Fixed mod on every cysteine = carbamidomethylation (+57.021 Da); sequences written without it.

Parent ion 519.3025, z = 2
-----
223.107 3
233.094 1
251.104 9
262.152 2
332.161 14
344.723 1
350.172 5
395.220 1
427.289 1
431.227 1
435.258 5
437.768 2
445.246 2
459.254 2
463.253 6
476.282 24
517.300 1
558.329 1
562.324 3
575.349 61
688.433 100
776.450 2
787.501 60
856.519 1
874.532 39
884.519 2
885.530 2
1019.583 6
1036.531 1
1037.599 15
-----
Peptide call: YSVIVK[hydroxyisobutyryl]SR
P(correct): 0.90
Monoisotopic mass: 1036.5917 Da | Source protein: Glutamate--cysteine ligase regulatory subunit (Gclm, O09172) | Organism: Mus musculus | Order not shown by the fragments: S7-R8
Fragment assignments: 223.107 is a2; 233.094 is b2-H2O; 251.104 is b2; 262.152 is y2; 332.161 is b3-H2O; 344.723 is y5²⁺; 350.172 is b3; 427.289 is int IVK[hydroxyisobutyryl]; 435.258 is a4; 437.768 is y7²⁺; 445.246 is b4-H2O; 459.254 is y3-NH3; 463.253 is b4; 476.282 is y3; 558.329 is y4-NH3; 562.324 is b5; 575.349 is y4; 688.433 is y5; 776.450 is b6; 787.501 is y6; 856.519 is y7-H2O; 874.532 is y7; 1037.599 is p

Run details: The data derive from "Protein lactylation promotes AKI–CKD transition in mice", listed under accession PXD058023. Origin (species): Mus musculus. Experimental condition: material: kidney. The peptides come from proteins digested with trypsin. Instrument of acquisition: timsTOF Pro. The peak lists were processed by MaxQuant, which moves fragments of known charge to their 1+ m/z.